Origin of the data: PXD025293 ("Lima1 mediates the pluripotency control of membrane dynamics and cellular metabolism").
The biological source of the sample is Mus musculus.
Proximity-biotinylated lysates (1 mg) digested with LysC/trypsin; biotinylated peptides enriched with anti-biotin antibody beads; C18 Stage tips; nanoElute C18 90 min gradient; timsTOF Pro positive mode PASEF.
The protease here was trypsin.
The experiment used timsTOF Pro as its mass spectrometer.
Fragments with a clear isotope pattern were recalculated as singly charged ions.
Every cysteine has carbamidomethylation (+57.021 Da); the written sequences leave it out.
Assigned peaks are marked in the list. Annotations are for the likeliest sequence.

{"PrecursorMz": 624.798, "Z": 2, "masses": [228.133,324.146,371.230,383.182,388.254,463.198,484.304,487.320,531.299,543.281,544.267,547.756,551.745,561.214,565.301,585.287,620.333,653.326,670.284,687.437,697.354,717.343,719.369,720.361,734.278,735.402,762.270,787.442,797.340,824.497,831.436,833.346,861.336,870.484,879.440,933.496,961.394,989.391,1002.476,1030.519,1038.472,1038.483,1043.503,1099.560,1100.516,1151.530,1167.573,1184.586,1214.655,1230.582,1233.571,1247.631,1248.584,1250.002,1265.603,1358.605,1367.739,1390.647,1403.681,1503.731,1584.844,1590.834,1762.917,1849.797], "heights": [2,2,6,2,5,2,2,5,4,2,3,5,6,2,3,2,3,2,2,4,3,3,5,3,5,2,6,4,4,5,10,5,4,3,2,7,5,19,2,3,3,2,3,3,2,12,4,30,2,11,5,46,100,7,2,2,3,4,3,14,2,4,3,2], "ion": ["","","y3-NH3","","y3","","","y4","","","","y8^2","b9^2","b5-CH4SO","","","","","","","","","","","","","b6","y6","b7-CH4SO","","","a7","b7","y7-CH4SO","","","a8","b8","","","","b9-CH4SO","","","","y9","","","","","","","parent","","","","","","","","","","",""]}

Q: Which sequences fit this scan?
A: PGCM(+15.99)YHVQLK
Probability correct: 0.99

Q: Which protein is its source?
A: BOS complex subunit NOMO1 (Nomo1, Q6GQT9), residues 1002 to 1011.

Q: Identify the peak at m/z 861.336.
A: The ion b7 accounts for m/z 861.336: the first 7 residues (PGCMYHV), charge 1+.